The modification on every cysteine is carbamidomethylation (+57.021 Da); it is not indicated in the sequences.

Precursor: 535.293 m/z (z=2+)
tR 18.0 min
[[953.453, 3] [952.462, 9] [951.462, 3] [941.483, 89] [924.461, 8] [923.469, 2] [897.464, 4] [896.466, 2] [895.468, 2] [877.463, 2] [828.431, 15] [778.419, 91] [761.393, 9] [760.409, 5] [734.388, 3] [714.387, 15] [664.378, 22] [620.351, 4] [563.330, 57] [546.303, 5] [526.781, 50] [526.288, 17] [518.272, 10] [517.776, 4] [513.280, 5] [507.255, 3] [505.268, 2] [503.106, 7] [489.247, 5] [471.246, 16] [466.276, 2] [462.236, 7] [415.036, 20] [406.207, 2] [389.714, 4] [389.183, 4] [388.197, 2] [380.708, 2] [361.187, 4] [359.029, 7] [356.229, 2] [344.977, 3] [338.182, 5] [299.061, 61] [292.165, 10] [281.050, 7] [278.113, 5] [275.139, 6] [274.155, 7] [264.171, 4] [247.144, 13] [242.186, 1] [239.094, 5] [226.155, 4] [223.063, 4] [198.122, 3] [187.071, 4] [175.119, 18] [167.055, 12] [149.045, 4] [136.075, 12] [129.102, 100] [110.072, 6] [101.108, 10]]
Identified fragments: 101.108 -> a1, 136.075 -> immonium Y, 175.119 -> y1, 226.155 -> int PK, 264.171 -> a2, 274.155 -> b2-H2O, 275.139 -> b2-NH3, 278.113 -> int YN, 292.165 -> b2, 338.182 -> y2, 380.708 -> y6-H2O++, 388.197 -> b3-H2O, 389.183 -> b3-NH3, 389.714 -> y6++, 406.207 -> b3, 462.236 -> y7-H2O++, 466.276 -> y3, 471.246 -> y7++, 489.247 -> b4-H2O, 507.255 -> b4, 526.288 -> precursor-H2O++, 526.781 -> precursor-NH3++, 546.303 -> y4-NH3, 563.330 -> y4, 664.378 -> y5, 714.387 -> b6-H2O, 760.409 -> y6-H2O, 761.393 -> y6-NH3, 778.419 -> y6, 877.463 -> b7-H2O, 895.468 -> b7, 896.466 -> b7 M+1, 923.469 -> y7-H2O, 924.461 -> y7-NH3, 941.483 -> y7
Best hit: KYNTPKYR
Reliability: 0.99
Modified residues: none
Formula: C49H76N14O13
Theoretical neutral mass: 1068.5716 Da
Bonds covered: 7 of 7
Taxon: Homo sapiens

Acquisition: The analysed material came from Homo sapiens. Sample details: strain: HCC1143; material: cells; extract: HLA class I bound peptides (immunoprecipitation); method: Q Exactive. MS/MS fragmentation: HCD.